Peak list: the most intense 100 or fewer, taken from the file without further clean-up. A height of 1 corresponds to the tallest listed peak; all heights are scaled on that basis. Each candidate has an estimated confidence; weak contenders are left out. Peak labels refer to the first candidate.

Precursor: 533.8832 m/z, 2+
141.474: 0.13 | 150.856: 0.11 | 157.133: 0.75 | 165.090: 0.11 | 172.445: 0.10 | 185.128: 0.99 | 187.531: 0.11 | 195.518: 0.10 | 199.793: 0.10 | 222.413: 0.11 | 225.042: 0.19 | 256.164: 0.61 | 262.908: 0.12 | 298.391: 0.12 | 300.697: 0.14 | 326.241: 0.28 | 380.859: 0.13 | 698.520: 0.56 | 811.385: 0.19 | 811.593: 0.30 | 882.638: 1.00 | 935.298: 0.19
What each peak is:
| m/z | ion |
|---|---|
| 698.520 | y6 |
| 811.593 | y7 |
| 882.638 | y8 |
| 185.128 | b2 |
| 256.164 | b3 |
| 157.133 | a2 |
| 326.241 | internal IVI |
Candidate sequences:
1) LAAIVILLLK	65%
2) something else	35%
Neutral mass: 1065.752 Da

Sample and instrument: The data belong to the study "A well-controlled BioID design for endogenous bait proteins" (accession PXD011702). Derived from Homo sapiens. Protease used: trypsin. Recorded on Q Exactive. Where isotope peaks gave a fragment's charge, it was converted to its singly charged m/z.